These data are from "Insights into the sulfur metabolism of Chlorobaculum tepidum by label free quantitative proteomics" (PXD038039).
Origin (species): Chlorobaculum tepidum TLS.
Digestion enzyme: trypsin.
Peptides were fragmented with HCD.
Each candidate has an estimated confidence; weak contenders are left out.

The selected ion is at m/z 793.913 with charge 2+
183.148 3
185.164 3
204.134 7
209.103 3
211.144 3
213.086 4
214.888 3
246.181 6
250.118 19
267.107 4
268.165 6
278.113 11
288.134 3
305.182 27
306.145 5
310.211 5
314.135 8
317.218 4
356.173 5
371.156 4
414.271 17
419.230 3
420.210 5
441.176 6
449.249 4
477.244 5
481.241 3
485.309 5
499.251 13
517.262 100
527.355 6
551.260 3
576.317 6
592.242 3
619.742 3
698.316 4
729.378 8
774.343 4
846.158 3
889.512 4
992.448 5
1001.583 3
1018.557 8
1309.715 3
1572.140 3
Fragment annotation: 246.181 = y2; 250.118 = a2; 268.165 = int PAV; 278.113 = b2; 317.218 = y3; 414.271 = y4; 441.176 = b3; 485.309 = y5; 551.260 = b4-H2O; 698.316 = b5; 889.512 = y8; 1018.557 = y9; 1309.715 = y11
Possible peptides: {"NYYKEYQIAPAVK": 0.99}
Molecular formula: C75H111N17O21
Monoisotopic mass: 1585.8140 Da
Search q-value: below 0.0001
Organism: Chlorobaculum tepidum
Precursor neutral mass: 1585.811 Da